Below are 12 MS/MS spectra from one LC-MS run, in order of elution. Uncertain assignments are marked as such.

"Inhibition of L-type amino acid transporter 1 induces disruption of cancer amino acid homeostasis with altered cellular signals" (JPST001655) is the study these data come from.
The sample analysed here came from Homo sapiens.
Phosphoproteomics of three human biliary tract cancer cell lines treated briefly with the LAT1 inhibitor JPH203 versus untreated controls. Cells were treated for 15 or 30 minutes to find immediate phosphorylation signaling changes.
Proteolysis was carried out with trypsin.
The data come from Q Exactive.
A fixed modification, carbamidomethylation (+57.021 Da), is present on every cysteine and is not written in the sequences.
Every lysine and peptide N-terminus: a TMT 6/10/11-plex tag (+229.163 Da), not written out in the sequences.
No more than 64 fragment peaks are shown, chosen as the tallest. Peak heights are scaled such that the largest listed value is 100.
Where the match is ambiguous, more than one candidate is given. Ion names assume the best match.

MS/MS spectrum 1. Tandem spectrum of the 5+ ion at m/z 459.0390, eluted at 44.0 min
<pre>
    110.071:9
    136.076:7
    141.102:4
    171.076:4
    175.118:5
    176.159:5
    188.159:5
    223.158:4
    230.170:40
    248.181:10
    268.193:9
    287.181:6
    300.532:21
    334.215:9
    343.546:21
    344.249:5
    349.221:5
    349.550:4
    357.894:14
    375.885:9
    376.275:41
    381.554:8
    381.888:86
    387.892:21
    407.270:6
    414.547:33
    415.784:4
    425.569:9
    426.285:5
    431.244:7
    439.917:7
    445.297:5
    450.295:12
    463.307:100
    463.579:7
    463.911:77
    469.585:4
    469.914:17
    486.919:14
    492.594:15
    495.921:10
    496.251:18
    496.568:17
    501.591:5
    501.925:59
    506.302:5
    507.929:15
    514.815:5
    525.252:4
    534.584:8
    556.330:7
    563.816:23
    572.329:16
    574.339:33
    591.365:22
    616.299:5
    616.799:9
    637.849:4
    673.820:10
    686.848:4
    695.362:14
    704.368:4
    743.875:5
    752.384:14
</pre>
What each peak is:
376.275: y1 +K
463.307: y2 +S
591.365: y3 +Q
415.784: b3++ +RSK
414.547: b6+++ +S[Phospho]ED
496.568: b8+++ +MD
534.584: b9+++ +N
445.297: y2-H2O
574.339: y3-NH3
287.181: y3-H2O++
407.270: b3-NH3++
450.295: b4-H3PO4++
514.815: b5-H3PO4++
572.329: b6-H3PO4++
637.849: b7-H3PO4++
695.362: b8-H3PO4++
752.384: b9-H3PO4++
230.170: cleaved tag
Best match: RSKS[Phospho]EDMDNVQSK
Chance of being right: 90%
Alternatives: RS[Phospho]KSEDMDNVQSK - 10%
Too few site-determining ions to place the modification firmly.
Elemental formula: C83[13C]12H163N23[15N]3O34PS | Monoisotopic mass: 2290.1597 Da | Precursor mass error: -0.5 ppm | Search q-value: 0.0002

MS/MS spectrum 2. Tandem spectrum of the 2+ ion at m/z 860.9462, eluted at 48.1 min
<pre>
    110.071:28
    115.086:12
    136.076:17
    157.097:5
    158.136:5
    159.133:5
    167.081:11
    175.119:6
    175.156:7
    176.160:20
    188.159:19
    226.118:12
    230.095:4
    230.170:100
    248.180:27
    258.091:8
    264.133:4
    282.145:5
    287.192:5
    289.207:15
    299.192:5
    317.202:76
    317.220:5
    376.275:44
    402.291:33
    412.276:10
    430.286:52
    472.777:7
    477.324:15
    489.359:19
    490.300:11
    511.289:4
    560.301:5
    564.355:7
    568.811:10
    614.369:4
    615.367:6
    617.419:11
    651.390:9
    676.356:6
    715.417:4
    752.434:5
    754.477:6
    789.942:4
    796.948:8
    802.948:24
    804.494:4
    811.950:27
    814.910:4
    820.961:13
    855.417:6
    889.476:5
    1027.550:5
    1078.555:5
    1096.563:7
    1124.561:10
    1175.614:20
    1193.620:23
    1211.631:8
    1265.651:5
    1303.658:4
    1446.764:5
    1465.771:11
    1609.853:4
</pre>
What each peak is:
376.275: y1 +K
477.324: y2 +T
564.355: y3 +S
651.390: y4 +S
752.434: y5 +T
317.202: b1 +S
430.286: b2 +L
614.369: b4 +PS
715.417: b5 +T
1096.563: y9-H3PO4
1193.620: y10-H3PO4
412.276: b2-H2O
289.207: a1
402.291: a2
811.950: prec-H3PO4++
230.170: cleaved tag
Best match: SLPSTS[Phospho]STSSTK
Chance of being right: 55%
Alternatives: SLPSTSS[Phospho]TSSTK - 35%
Too few site-determining ions to place the modification firmly.

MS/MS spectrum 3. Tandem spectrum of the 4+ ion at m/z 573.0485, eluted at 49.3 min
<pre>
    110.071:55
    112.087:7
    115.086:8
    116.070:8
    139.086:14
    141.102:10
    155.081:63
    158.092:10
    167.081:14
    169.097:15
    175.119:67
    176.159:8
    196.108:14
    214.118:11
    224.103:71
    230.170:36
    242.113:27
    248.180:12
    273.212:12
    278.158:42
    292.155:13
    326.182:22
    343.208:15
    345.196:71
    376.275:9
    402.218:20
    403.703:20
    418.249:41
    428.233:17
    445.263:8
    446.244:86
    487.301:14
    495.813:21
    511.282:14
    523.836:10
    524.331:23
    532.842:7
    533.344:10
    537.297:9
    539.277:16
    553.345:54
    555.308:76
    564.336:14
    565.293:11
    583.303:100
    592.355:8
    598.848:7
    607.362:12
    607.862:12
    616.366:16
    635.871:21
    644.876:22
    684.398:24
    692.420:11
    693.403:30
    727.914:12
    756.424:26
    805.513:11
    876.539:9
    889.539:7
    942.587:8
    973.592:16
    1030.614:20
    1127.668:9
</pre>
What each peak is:
175.119: y1 +R
343.208: y3 +PA
553.345: y5 +PL
495.813: y9++
616.366: y12++ +SPG
644.876: y13++ +G
693.403: y14++ +P
345.196: b1 +D
446.244: b2 +T
583.303: b3 +H
292.155: b3++
158.092: y1-NH3
326.182: y3-NH3
692.420: y6-NH3
876.539: y8-NH3
973.592: y9-NH3
487.301: y9-NH3++
1030.614: y10-NH3
1127.668: y11-NH3
564.336: y11-NH3++
607.362: y12-H2O++
635.871: y13-H2O++
684.398: y14-H2O++
727.914: y15-H3PO4++
756.424: y16-H3PO4++
428.233: b2-H2O
565.293: b3-H2O
403.703: b6-H3PO4++
418.249: a2
555.308: a3
141.102: PA-CO internal
155.081: PG internal
169.097: PA internal
224.103: PGS-H2O internal
242.113: PGS internal
592.355: PGPALR internal
110.071: imm(H)
112.087: imm(R-NH3)
230.170: cleaved tag
607.862: y12-H2O++ M+1
Best match: DTHPGS[Phospho]PGSPGPALRPLPAR
Chance of being right: 95%
Alternatives: -
Elemental formula: C94[13C]4H159N29[15N]O31P | Monoisotopic mass: 2288.1630 Da | Precursor mass error: +0.8 ppm | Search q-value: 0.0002

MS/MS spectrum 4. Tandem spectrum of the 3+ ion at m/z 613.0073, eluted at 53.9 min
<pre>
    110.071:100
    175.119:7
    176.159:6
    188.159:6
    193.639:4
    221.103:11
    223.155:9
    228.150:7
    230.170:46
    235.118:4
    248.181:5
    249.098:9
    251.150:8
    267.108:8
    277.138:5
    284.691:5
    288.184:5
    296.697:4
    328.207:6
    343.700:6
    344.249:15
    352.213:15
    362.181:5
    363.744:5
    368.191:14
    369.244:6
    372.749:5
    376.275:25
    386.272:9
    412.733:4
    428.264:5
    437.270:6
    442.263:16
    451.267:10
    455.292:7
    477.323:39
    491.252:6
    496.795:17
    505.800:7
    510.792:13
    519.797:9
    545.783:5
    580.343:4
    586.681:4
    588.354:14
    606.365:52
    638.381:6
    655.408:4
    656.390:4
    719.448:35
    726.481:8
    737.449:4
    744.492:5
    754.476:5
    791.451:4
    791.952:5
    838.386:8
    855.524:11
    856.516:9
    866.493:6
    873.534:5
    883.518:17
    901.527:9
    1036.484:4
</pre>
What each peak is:
376.275: y1 +K
477.323: y2 +T
606.365: y3 +E
719.448: y4 +L
856.516: y5 +H
386.272: b1 +R
193.639: b1++
277.138: b2++ +S[Phospho]
491.252: b6++
588.354: y3-H2O
455.292: b2-H3PO4
228.150: b2-H3PO4++
284.691: b3-H3PO4++
655.408: b4-H3PO4
328.207: b4-H3PO4++
368.191: b4-H2O++
754.476: b5-H3PO4
883.518: b6-H3PO4
442.263: b6-H3PO4++
510.792: b7-H3PO4++
580.343: prec-H3PO4+++
223.155: HL-CO internal
249.098: EH-H2O internal
251.150: HL internal
267.108: EH internal
110.071: imm(H)
230.170: cleaved tag
Best match: RS[Phospho]LSVEHLETK
Chance of being right: 98%
Alternatives: -
Elemental formula: C71[13C]8H136N19[15N]2O26P | Monoisotopic mass: 1835.9912 Da | Precursor mass error: +4.8 ppm | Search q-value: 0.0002

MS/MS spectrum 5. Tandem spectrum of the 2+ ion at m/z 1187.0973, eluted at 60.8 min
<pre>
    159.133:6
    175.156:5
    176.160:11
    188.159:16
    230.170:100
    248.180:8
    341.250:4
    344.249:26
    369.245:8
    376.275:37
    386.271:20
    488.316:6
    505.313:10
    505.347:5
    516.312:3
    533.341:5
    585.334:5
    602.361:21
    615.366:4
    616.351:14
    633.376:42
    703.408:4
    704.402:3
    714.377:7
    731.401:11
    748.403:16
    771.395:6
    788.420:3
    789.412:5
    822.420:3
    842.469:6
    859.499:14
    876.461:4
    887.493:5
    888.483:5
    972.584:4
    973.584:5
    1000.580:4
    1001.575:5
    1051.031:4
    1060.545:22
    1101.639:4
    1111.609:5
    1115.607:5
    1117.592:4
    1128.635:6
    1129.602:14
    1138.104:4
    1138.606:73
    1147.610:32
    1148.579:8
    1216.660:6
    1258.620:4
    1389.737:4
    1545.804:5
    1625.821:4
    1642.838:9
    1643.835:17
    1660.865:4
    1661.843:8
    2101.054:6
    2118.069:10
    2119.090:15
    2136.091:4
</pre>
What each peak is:
376.275: y1 +K
505.313: y2 +E
633.376: y3 +Q
748.403: y4 +D
876.461: y5 +Q
1060.545: y7 +PS
386.271: b1 +R
533.341: b2 +F
615.366: y3-H2O
616.351: y3-NH3
1258.620: y9-NH3
516.312: b2-NH3
602.361: b3-H3PO4
731.401: b4-H3PO4
788.420: b5-H3PO4
887.493: b6-H3PO4
1000.580: b7-H3PO4
1128.635: b8-H3PO4
1642.838: b13-H3PO4
505.347: a2
1138.104: prec-H3PO4++
230.170: cleaved tag
1001.575: b7-H3PO4 M+1
1643.835: b13-H3PO4 M+1
Best match: RFS[Phospho]EGVLQSPSQDQEK
Chance of being right: 80%
Alternatives: RFSEGVLQS[Phospho]PSQDQEK - 15%
Too few site-determining ions to place the modification firmly.

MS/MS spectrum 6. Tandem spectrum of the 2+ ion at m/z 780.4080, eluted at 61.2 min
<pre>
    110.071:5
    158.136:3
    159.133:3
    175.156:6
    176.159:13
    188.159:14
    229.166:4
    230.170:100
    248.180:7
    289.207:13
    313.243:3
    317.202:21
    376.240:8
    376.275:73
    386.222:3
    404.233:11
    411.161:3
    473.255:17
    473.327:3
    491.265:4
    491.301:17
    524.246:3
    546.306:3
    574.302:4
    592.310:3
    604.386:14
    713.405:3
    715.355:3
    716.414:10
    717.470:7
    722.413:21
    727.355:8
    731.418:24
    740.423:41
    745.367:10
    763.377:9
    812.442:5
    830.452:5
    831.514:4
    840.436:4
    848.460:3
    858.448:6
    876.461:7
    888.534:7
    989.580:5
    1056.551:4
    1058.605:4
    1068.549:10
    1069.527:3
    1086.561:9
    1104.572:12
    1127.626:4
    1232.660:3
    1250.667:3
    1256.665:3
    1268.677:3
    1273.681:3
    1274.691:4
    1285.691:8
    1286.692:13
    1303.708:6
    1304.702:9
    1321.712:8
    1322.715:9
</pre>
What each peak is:
376.275: y1 +K
491.301: y2 +D
604.386: y3 +L
717.470: y4 +L
831.514: y5 +N
888.534: y6 +G
989.580: y7 +T
317.202: b1 +S
404.233: b2 +S
1058.605: y8-H3PO4
386.222: b2-H2O
473.255: b3-H3PO4
574.302: b4-H3PO4
745.367: b6-H3PO4
858.448: b7-H3PO4
1086.561: b9-H3PO4
289.207: a1
376.240: a2
731.418: prec-H3PO4++
230.170: cleaved tag
Best match: SSS[Phospho]TGNLLDK
Chance of being right: 65%
Alternatives: SSST[Phospho]GNLLDK - 30%
Too few site-determining ions to place the modification firmly.

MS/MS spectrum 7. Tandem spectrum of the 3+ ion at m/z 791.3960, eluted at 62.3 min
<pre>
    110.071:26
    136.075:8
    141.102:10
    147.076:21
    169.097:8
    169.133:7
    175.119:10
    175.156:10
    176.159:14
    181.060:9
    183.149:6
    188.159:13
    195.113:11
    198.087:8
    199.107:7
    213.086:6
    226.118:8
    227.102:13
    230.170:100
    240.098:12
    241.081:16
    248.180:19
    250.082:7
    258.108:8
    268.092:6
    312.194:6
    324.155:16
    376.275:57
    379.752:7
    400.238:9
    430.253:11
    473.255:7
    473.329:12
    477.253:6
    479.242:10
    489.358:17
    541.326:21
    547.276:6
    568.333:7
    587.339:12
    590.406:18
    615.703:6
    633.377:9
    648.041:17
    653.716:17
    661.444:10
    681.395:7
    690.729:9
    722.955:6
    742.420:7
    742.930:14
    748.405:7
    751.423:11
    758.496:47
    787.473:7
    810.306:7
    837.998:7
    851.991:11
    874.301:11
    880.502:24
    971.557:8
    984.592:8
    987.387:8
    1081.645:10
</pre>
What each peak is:
376.275: y1 +K
489.358: y2 +L
590.406: y3 +T
661.444: y4 +A
758.496: y5 +P
379.752: y5++
984.592: y7 +PE
1081.645: y8 +P
541.326: y8++
568.333: y9-NH3++
400.238: b2-H3PO4
547.276: b3-H3PO4
874.301: b5-H2O
987.387: b6-H2O
324.155: PPE internal
230.170: cleaved tag
Best match: TS[Phospho]M[Oxidation]CSIQSAPPEPATLK
Chance of being right: 75%
Alternatives: T[Phospho]SM[Oxidation]CSIQSAPPEPATLK - 20%
Too few site-determining ions to place the modification firmly.

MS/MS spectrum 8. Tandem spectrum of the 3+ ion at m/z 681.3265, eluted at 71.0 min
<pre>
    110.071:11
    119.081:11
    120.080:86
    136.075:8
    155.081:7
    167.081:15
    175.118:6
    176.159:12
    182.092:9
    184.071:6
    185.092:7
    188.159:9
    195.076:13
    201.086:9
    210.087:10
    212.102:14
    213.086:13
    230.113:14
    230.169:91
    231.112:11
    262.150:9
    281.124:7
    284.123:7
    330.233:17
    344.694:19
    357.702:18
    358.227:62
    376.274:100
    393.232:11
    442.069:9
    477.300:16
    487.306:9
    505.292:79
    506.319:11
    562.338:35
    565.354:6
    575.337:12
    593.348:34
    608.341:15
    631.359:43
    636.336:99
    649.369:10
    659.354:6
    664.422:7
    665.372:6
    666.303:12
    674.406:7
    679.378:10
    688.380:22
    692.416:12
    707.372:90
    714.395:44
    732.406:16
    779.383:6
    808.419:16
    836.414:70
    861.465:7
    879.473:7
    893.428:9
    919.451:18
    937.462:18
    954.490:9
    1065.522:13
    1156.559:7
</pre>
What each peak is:
376.274: y1 +K
562.338: y3 +GE
358.227: b1 +Q
505.292: b2 +F
636.336: b3 +M
707.372: b4 +A
836.414: b5 +E
937.462: b6 +T
1065.522: b7 +Q
487.306: y2-H2O
631.359: y4-H3PO4
732.406: y5-H3PO4
879.473: y6-H3PO4
919.451: b6-H2O
330.233: a1
477.300: a2
608.341: a3
679.378: a4
808.419: a5
201.086: AE internal
212.102: TQ-H2O internal
230.113: TQ internal
120.080: imm(F)
230.169: cleaved tag
Best match: QFMAETQFTS[Phospho]GEK
Chance of being right: 60%
Alternatives: QFMAETQFT[Phospho]SGEK - 40%
Too few site-determining ions to place the modification firmly.

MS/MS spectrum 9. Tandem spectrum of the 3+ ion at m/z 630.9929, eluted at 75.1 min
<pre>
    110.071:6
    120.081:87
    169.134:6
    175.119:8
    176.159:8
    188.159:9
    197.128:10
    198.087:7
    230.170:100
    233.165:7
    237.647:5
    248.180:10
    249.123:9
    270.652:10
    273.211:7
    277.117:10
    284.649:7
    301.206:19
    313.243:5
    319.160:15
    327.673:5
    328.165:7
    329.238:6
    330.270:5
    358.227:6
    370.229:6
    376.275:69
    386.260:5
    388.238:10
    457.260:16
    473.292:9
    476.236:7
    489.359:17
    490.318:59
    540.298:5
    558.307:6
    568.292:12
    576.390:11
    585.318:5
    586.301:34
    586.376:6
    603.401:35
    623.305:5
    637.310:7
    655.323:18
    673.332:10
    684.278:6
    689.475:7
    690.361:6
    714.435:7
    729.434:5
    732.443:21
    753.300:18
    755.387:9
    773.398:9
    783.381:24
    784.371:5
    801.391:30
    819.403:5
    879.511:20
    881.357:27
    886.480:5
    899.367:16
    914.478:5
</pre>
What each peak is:
376.275: y1 +K
490.318: y2 +N
603.401: y3 +L
732.443: y4 +E
879.511: y5 +F
301.206: b1 +A
388.238: b2 +S
684.278: b4 +S[Phospho]E
899.367: b6 +SQ
473.292: y2-NH3
586.376: y3-NH3
714.435: y4-H2O
370.229: b2-H2O
457.260: b3-H3PO4
586.301: b4-H3PO4
673.332: b5-H3PO4
753.300: b5-H2O
801.391: b6-H3PO4
881.357: b6-H2O
914.478: b7-H3PO4
273.211: a1
249.123: FE-CO internal
277.117: FE internal
120.081: imm(F)
230.170: cleaved tag
Best match: ASS[Phospho]ESQIFELNK
Chance of being right: 85%
Alternatives: AS[Phospho]SESQIFELNK - 10%
Too few site-determining ions to place the modification firmly.
Elemental formula: C74[13C]8H134N17[15N]2O29P | Monoisotopic mass: 1889.9542 Da | Precursor mass error: +1.4 ppm | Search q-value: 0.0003

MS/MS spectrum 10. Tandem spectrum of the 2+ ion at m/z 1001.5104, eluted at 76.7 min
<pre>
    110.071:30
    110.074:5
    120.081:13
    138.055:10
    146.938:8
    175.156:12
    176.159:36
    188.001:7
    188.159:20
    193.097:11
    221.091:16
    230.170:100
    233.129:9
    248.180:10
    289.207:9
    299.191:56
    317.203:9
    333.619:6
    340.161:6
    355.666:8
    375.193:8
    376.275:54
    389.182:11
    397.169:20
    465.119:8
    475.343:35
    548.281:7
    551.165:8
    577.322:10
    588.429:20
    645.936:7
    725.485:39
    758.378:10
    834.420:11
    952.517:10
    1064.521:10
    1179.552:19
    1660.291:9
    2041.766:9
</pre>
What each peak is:
376.275: y1 +K
475.343: y2 +V
588.429: y3 +L
725.485: y4 +H
317.203: b1 +S
577.322: b3 +PY
834.420: b5 +QE
1064.521: b7-H3PO4
1179.552: b8-H3PO4
289.207: a1
952.517: prec-H3PO4++
389.182: PYQ internal
110.071: imm(H)
120.081: imm(F)
230.170: cleaved tag
Best match: SPYQEFT[Phospho]DHLVK
Chance of being right: 55%
Alternatives: S[Phospho]PYQEFTDHLVK - 40%
Too few site-determining ions to place the modification firmly.

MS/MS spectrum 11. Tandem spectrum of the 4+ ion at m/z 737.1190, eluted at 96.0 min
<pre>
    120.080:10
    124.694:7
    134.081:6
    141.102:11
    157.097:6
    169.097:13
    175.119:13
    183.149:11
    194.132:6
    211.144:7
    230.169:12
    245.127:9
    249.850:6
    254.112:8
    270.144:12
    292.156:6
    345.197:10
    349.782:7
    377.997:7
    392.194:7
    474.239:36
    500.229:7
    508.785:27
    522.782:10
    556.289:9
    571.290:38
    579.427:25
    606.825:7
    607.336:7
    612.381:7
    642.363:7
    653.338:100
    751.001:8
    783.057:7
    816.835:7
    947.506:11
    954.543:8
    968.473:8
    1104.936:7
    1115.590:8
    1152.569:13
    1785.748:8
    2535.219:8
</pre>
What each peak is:
175.119: y1 +R
556.289: y4 +FFS
653.338: y5 +P
968.473: y8 +SLD
1152.569: y10 +PS
345.197: b1 +D
474.239: b2 +E
571.290: b3 +P
245.127: y2-NH3
392.194: y3-NH3
947.506: b7-H3PO4
1115.590: b9-H3PO4
141.102: PA-CO internal
169.097: PA internal
183.149: PL-CO internal
211.144: PL internal
270.144: TPA internal
120.080: imm(F)
230.169: cleaved tag
Best match: DEPPPLS[Phospho]PAPLTPATPSSLDPFFSR
Chance of being right: 90%
Alternatives: -
Elemental formula: C129[13C]4H203N29[15N]O43P | Monoisotopic mass: 2944.4462 Da | Precursor mass error: +0.2 ppm | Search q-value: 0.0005

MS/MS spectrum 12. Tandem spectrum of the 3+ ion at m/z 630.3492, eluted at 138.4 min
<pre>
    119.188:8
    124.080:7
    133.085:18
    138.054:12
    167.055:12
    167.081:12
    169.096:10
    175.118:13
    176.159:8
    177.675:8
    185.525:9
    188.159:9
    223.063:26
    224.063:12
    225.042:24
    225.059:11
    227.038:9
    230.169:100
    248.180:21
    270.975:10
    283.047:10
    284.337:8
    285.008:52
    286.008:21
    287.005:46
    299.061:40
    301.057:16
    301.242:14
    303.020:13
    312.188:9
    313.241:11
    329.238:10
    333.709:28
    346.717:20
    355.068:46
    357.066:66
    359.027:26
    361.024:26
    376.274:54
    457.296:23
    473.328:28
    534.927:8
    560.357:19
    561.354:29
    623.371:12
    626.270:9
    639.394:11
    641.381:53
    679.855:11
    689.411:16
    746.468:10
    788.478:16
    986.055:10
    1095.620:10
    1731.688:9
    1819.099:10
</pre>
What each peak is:
376.274: y1 +K
561.354: y3 +GQ
689.411: y4 +Q
788.478: y5 +V
329.238: b1 +V
457.296: b2 +Q
641.381: b4-H3PO4
301.242: a1
230.169: cleaved tag
Best match: VQTT[Phospho]PPPAVQGQK
Chance of being right: 75%
Alternatives: VQT[Phospho]TPPPAVQGQK - 20%
Too few site-determining ions to place the modification firmly.